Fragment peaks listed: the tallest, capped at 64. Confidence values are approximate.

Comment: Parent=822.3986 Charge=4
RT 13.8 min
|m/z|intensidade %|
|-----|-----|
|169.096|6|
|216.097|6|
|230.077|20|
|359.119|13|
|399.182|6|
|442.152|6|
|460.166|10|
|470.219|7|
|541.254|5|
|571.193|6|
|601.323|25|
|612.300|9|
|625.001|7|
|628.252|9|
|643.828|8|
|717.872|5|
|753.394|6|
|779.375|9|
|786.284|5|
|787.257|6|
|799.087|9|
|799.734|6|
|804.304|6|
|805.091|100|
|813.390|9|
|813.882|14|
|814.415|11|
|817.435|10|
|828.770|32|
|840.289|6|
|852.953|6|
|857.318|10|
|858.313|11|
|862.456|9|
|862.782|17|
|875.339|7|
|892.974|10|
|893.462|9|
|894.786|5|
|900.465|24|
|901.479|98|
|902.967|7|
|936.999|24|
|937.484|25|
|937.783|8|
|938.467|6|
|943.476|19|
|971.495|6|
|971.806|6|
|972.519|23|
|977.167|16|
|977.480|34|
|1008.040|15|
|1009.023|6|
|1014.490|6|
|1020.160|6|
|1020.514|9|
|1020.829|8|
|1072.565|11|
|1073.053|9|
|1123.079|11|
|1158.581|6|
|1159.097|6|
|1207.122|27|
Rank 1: NNETENTAPATEAAAPAQAQQPATGGRGPRGPR [90%]
Modifications: none | Molecular formula: C133H216N48O50 | Theoretical neutral mass: 3285.5835 Da | Bonds covered: 17 of 32 | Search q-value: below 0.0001 | Source protein: Small ribosomal subunit protein uS5 (rpsE, A0A2N8I790) | Protein positions: 2-34 | Taxon: Akkermansia muciniphila | Measured neutral mass: 3285.565 Da | Order taken from the database: A19-R33
Fragment matches:
m/z 169.10: int. AP
m/z 216.10: int. NT
m/z 442.15: b4-17
m/z 571.19: b5-17
m/z 601.32: y18^3
m/z 625.00: y19^3
m/z 753.39: y15^2
m/z 786.28: b7-17
m/z 805.09: y25^3
m/z 817.44: y16^2
m/z 828.77: y26^3
m/z 852.95: y17^2
m/z 857.32: b8-17
m/z 862.46: y27^3
m/z 892.97: y18-17^2
m/z 900.47: y28^3
m/z 901.48: y18^2
m/z 937.00: y19^2
m/z 943.48: y29^3
m/z 972.52: y20^2
m/z 977.17: y30^3
m/z 1008.04: y21^2
m/z 1020.16: y31^3
m/z 1072.57: y22^2
m/z 1123.08: y23^2
m/z 1158.58: y24^2
m/z 1207.12: y25^2

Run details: The analysed material came from Akkermansia muciniphila ATCC BAA-835. The sample: strain: MucT (ATCC BAA-835); material: cells; medium: basal medium; treatment: vehicle control; time: 21 h. The proteins were cleaved with trypsin. These are HCD spectra acquired on Orbitrap Exploris 480.